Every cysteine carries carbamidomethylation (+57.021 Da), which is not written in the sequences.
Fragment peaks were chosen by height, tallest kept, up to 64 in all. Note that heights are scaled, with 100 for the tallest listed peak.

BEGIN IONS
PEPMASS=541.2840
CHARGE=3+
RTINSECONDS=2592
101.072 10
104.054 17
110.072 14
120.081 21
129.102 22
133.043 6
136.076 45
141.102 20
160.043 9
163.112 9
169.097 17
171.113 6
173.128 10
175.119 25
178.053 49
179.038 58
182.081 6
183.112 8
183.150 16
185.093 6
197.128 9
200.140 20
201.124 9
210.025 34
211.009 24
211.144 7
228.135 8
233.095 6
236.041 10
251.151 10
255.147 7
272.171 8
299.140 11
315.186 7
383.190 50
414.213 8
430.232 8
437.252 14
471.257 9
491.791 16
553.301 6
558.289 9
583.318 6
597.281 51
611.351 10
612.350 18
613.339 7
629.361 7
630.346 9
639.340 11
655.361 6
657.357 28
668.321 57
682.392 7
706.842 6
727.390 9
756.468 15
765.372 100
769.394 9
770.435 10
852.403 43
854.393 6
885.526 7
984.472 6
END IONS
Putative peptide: NLKDSVLSPACYVR
Assignment confidence: almost certain
Mods: only the fixed ones
Formula: C70H116N20O22S
Precursor mass error: +0.5 ppm
Matched intensity: 51%
Cleavages seen: 10 of 13
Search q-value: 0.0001
Measured neutral mass: 1620.830 Da
Order not shown by the fragments: N1-L2, K3-D4, Y12-V13
Identified fragments:
ion	m/z
y1	175.119
y3	437.252
y4	597.281
y5	668.321
y6	765.372
y6++	383.190
y7	852.403
b2	228.135
b4	471.257
b5	558.289
b6	657.357
b7	770.435
a2	200.140
a6	629.361
int(PA-CO)	141.102
int(PA)	169.097
int(LS-CO)	173.128
int(LS-H2O)	183.112
int(SP)	185.093
int(LS)	201.124
int(KDSV)	430.232
immonium C(cam)	133.043
immonium Y	136.076

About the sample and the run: The protease used was trypsin. The instrument was Q Exactive, and the fragmentation method was HCD.